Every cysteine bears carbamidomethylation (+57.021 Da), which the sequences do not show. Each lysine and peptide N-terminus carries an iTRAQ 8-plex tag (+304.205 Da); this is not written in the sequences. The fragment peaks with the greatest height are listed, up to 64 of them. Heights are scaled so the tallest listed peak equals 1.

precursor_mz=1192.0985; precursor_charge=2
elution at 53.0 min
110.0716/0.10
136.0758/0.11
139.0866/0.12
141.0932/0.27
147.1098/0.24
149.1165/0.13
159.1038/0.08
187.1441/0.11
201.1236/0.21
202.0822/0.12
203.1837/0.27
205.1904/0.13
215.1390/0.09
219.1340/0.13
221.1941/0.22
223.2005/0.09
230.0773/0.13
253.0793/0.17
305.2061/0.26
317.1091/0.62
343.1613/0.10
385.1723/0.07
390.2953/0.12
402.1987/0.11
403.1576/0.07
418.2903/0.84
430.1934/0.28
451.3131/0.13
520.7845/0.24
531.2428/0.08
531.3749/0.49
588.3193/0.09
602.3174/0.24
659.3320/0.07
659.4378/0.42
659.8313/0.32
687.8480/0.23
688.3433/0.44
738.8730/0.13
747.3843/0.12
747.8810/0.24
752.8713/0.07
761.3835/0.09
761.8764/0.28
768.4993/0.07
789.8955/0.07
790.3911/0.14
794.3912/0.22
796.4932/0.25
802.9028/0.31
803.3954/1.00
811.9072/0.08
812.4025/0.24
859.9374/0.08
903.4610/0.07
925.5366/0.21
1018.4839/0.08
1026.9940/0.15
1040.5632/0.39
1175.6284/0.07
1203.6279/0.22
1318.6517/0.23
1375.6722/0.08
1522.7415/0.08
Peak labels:
| m/z | ion |
|---|---|
| 219.1340 | y2 +SL |
| 418.2903 | b1 +I |
| 531.3749 | b2 +I |
| 659.4378 | b3 +Q |
| 796.4932 | b4 +H |
| 925.5366 | b5 +E |
| 1040.5632 | b6 +D |
| 1203.6279 | b7 +Y |
| 687.8480 | b9++ +NG |
| 761.3835 | b10++ +F |
| 811.9072 | b11++ +T |
| 201.1236 | y2-H2O |
| 752.8713 | b10-NH3++ |
| 802.9028 | b11-H2O++ |
| 803.3954 | b11-NH3++ |
| 859.9374 | b12-NH3++ |
| 903.4610 | b13-NH3++ |
| 390.2953 | a1 |
| 768.4993 | a4 |
| 1175.6284 | a7 |
| 187.1441 | internal TI-CO |
| 202.0822 | internal SN |
| 215.1390 | internal TI |
| 230.0773 | internal ND |
| 317.1091 | internal SND |
| 343.1613 | internal NDI |
| 430.1934 | internal ISND |
| 110.0716 | imm. H |
| 136.0758 | imm. Y |
Peptide: IIQHEDYNGFTISNDISL
Assignment confidence: about even
Alternative assignments: IIQHEDYNGFTLSNDISL, about even
I/L variants: identical fragment masses.
Measured neutral mass: 2382.182 Da

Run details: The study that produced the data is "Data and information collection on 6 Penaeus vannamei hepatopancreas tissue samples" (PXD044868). In terms of species, the sample is from Penaeus vannamei. Recorded for this sample: material: hepatopancreas; treatment: white spot syndrome virus infection; time: 12 h post infection. Protein digestion was performed with trypsin. Data acquired on Q Exactive HF.